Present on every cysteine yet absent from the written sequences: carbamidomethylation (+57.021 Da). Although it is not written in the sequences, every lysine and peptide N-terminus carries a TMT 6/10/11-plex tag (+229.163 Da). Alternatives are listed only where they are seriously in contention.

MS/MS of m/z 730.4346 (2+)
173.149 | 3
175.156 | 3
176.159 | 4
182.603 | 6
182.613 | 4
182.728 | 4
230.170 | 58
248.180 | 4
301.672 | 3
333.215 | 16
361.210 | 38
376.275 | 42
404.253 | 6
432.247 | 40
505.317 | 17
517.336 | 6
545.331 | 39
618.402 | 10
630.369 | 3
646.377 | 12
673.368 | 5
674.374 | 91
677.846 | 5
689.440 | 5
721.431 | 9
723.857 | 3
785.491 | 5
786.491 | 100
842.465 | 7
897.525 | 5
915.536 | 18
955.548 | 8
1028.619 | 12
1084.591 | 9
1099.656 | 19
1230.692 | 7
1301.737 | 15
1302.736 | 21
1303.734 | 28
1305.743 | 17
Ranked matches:
#1 MALEPALEK, probability 99%
PTMs: only the fixed ones | Molecular formula: C60[13C]8H116N12[15N]2O18S | Monoisotopic mass: 1458.8522 Da | Precursor mass error: +1.7 ppm | Bond coverage: 8 of 8 | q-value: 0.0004 | Observed mass: 1458.855 Da | Termini: one end was not made by the enzyme | Stretches of unproven order: none
Peak annotations: 230.170 [tag ion]; 333.215 [a(1)]; 361.210 [b(1)]; 376.275 [y(1)]; 404.253 [a(2)]; 432.247 [b(2)]; 505.317 [y(2)]; 517.336 [a(3)]; 545.331 [b(3)]; 618.402 [y(3)]; 646.377 [a(4)]; 674.374 [b(4)]; 689.440 [y(4)]; 721.431 [precursor-18^2+]; 786.491 [y(5)]; 842.465 [b(6)]; 897.525 [y(6)-18]; 915.536 [y(6)]; 955.548 [b(7)]; 1028.619 [y(7)]; 1084.591 [b(8)]; 1099.656 [y(8)]

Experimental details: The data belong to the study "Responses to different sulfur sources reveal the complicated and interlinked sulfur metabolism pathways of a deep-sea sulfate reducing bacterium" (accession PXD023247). Species: Oceanidesulfovibrio marinus. Experimental condition: run type: fraction series; strain: CS1; material: cells. Digestion of the proteins employed trypsin. Instrument: Q Exactive Plus, HCD.